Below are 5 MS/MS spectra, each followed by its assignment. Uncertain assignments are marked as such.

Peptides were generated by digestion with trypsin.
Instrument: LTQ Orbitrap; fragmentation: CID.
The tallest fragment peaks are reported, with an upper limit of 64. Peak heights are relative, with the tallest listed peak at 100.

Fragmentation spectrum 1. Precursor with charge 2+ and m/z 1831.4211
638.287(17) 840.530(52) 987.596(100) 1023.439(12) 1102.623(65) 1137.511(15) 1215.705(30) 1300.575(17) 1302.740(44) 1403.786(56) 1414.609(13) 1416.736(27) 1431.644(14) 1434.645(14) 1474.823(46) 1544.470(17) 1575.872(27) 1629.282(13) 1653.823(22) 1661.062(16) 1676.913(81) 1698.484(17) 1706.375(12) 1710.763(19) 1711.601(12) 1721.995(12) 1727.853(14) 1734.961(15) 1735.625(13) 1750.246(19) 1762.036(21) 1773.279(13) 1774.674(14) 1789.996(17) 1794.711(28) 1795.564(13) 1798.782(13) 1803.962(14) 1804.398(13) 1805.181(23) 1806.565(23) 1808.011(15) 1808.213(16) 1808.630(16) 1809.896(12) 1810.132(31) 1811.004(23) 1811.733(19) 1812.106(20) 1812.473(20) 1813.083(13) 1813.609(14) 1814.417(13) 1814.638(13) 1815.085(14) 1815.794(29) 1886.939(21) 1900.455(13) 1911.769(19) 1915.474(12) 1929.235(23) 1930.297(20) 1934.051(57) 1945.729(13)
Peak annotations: {"840.530": "y7", "987.596": "y8", "1102.623": "y9", "1215.705": "y10", "1302.740": "y11", "1403.786": "y12", "1474.823": "y13", "1575.872": "y14", "1676.913": "y15", "1789.996": "y16", "1934.051": "y18", "1416.736": "y26++", "1431.644": "b13", "638.287": "b6-NH3", "1023.439": "b10-H2O", "1137.511": "b11-NH3", "1300.575": "b12-NH3", "1414.609": "b13-NH3", "1710.763": "b16-NH3"}
Best match: QNIGQNSSPDIYNPQAGSITTATSLDFPALWLLK isolated at M+1
Confidence: weak
Close rivals: QNIGQNSSPDIYNPQ[Deamidated]AGSITTATSLDFPALWLLK - very weak
Observed mass: 3660.828 Da (M+1 peak)

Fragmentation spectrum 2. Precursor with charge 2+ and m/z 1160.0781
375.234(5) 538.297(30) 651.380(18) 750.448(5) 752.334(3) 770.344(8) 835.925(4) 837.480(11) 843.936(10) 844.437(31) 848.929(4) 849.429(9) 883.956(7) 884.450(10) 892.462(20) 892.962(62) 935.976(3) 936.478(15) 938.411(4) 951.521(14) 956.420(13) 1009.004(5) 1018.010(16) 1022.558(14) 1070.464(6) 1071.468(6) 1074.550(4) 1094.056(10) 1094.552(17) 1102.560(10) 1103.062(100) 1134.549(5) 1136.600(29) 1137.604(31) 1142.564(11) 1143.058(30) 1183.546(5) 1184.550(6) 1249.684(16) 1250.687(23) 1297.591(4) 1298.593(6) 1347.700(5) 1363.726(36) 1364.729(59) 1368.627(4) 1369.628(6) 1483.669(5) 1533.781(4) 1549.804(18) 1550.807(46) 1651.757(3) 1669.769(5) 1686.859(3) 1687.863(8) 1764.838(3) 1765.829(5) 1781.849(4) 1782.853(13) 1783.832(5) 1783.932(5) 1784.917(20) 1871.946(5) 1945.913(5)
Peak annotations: {"375.234": "y3", "538.297": "y4", "651.380": "y5", "750.448": "y6", "837.480": "y7", "951.521": "y8", "1022.558": "y9", "1136.600": "y10", "1249.684": "y11", "1363.726": "y12", "1549.804": "y13", "1686.859": "y14", "843.936": "y14++", "892.462": "y15++", "935.976": "y16++", "1102.560": "y19++", "770.344": "b7", "956.420": "b8", "1070.464": "b9", "1183.546": "b10", "1297.591": "b11", "1368.627": "b12", "1781.849": "b16", "883.956": "y15-NH3++", "1009.004": "y17-NH3++", "1094.056": "y19-NH3++", "752.334": "b7-H2O", "938.411": "b8-H2O", "1651.757": "b15-NH3", "1764.838": "b16-NH3", "884.450": "y15-NH3++ 13C", "1071.468": "b9 13C", "1094.552": "y19-NH3++ 13C", "1137.604": "y10 13C", "1184.550": "b10 13C", "1250.687": "y11 13C", "1298.593": "b11 13C", "1364.729": "y12 13C", "1369.628": "b12 13C", "1765.829": "b16-NH3 13C"}
Best match: N[Deamidated]GIYSPHWNLNANSVIYVTR
Confidence: weak
Observed mass: 2318.142 Da

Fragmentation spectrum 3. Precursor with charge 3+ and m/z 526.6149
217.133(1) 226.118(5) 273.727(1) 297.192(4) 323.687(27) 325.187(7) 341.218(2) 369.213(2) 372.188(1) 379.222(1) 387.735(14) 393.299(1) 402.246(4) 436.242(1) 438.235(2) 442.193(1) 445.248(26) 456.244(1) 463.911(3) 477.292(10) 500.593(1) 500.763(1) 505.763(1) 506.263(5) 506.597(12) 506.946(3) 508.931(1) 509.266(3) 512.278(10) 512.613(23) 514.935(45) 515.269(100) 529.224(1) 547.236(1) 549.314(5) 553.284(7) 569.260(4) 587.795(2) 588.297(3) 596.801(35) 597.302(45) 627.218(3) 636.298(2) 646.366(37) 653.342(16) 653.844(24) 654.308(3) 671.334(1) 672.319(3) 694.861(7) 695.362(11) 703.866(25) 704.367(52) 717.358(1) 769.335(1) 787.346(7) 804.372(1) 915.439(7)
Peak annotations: {"402.246": "y3", "549.314": "y4", "646.366": "y5", "323.687": "y5++", "387.735": "y6++", "445.248": "y7++", "553.284": "y9++", "596.801": "y10++", "653.342": "y11++", "703.866": "y12++", "804.372": "b7", "515.269": "b9++", "379.222": "y6-NH3++", "436.242": "y7-H2O++", "500.763": "y8-H2O++", "587.795": "y10-H2O++", "694.861": "y12-H2O++", "369.213": "b3-NH3", "456.244": "b4-NH3", "671.334": "b6-H2O", "672.319": "b6-NH3", "787.346": "b7-NH3", "915.439": "b8-NH3", "506.263": "b9-H2O++", "597.302": "y10++ 13C", "653.844": "y11++ 13C", "695.362": "y12-H2O++ 13C"}
Best match: [Carbamyl]-KTISSEDKPFNLR
Confidence: strong
Molecular formula: C68H112N20O23; Matched intensity: 67%; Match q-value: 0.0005; Observed mass: 1576.823 Da

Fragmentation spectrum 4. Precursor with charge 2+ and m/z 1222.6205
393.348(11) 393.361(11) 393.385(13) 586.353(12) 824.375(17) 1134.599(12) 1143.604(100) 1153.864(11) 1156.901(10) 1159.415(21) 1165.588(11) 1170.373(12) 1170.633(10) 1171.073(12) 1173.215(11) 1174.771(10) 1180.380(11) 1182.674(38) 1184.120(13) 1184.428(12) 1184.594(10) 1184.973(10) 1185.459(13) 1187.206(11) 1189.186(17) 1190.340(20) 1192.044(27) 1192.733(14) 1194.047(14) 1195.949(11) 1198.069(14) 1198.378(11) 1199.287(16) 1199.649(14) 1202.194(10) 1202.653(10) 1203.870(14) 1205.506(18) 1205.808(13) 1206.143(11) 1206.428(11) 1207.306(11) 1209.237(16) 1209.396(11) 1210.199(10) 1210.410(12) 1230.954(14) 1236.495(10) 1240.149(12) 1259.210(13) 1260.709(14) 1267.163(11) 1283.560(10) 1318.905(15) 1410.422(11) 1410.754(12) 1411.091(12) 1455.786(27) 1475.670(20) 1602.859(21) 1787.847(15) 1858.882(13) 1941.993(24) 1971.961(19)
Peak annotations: {"586.353": "y5", "1182.674": "y11", "1455.786": "y13", "1602.859": "y14", "1143.604": "y21++", "1475.670": "b13", "1787.847": "b16", "1858.882": "b17", "1971.961": "b18", "1134.599": "y21-H2O++", "824.375": "b8-H2O"}
Best match: [Carbamyl]-DPESVLSAFSWNVLQAALQTPK
Confidence: very weak
Observed mass: 2443.226 Da

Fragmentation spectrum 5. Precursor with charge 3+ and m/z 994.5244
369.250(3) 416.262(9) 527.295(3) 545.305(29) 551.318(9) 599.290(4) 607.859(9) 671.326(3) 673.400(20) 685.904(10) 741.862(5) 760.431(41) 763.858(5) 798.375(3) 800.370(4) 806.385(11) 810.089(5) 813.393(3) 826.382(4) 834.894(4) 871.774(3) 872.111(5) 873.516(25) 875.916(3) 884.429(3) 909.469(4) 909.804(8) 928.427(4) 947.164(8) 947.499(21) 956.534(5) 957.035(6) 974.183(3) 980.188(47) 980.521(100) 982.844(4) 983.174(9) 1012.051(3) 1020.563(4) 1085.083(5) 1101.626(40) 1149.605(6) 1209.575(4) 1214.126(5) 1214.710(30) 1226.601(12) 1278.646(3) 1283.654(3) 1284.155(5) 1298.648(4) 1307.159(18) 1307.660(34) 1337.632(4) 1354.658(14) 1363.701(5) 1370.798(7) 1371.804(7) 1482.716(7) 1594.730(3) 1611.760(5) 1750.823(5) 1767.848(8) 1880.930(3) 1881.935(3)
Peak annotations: {"416.262": "y3", "545.305": "y4", "673.400": "y5", "760.431": "y6", "873.516": "y7", "1101.626": "y9", "551.318": "y9++", "1214.710": "y10", "607.859": "y10++", "1370.798": "y12", "685.904": "y12++", "956.534": "y16++", "1020.563": "y17++", "1085.083": "y18++", "1149.605": "y19++", "1214.126": "y20++", "1278.646": "y21++", "1307.159": "y22++", "871.774": "y22+++", "1363.701": "y23++", "909.469": "y23+++", "947.164": "y24+++", "369.250": "b3", "813.393": "b7", "1226.601": "b10", "1354.658": "b11", "1482.716": "b12", "741.862": "b12++", "1611.760": "b13", "806.385": "b13++", "834.894": "b14++", "1767.848": "b15", "884.429": "b15++", "1880.930": "b16", "1283.654": "b22++", "527.295": "y4-H2O", "1012.051": "y17-NH3++", "1298.648": "y22-NH3++", "1209.575": "b10-NH3", "1337.632": "b11-NH3", "1594.730": "b13-NH3", "826.382": "b14-NH3++", "1750.823": "b15-NH3", "875.916": "b15-NH3++", "872.111": "y22+++ 13C", "909.804": "y23+++ 13C", "947.499": "y24+++ 13C", "957.035": "y16++ 13C", "1284.155": "b22++ 13C", "1307.660": "y22++ 13C", "1371.804": "y12 13C", "1881.935": "b16 13C"}
Best match: [Carbamyl]-VLLGEEEEQRQQEGVIVELSKEQIR
Confidence: weak
Observed mass: 2980.551 Da